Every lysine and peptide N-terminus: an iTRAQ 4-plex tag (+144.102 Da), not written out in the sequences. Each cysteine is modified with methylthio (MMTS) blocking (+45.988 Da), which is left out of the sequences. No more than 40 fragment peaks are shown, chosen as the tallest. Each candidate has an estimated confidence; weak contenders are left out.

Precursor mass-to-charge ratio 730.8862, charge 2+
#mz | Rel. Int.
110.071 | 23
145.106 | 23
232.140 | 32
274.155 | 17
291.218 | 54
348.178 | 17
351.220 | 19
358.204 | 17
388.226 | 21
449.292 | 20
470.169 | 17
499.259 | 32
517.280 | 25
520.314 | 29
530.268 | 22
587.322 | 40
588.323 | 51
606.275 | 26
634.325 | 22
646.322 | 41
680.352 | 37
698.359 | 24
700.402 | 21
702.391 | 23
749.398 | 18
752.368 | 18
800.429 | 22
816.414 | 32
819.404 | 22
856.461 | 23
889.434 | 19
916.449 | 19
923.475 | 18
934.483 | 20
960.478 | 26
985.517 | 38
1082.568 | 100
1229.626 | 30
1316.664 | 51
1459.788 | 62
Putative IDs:
1. SFPGTFAAYLSR (90%)
Error: -0.2 ppm | Explained intensity: 24% | Bonds covered: 5 of 11 | Protein's organism: Acidithiobacillus ferrooxidans | Precursor neutral mass: 1459.758 Da
Assigned peaks: 232.14 b1; 351.22 a2; 358.20 y3-NH3; 634.33 b5; 923.48 b8; 985.52 y9; 1082.57 y10; 1229.63 y11

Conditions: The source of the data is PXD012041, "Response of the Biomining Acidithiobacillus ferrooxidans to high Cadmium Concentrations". The material is from Acidithiobacillus ferrooxidans ATCC 53993. The study asks how the biomining acidophile Acidithiobacillus ferrooxidans ATCC 53993 copes with high cadmium concentrations. Cells grown without cadmium, cells adapted to 100 mM CdSO4 and cells given a 60 min shock in 75 mM CdSO4 were compared by iTRAQ 4-plex quantitative proteomics. The three labelled samples were pooled into one mix, which was injected three times as technical replicates. Sample details: strain: ATCC 53993; material: cells; itraq mix: control (114), adapted to 100 mM CdSO4 (115), 60 min shock in 75 mM CdSO4 (116). Proteolysis was carried out with trypsin. Instrument for these spectra: TripleTOF 5600.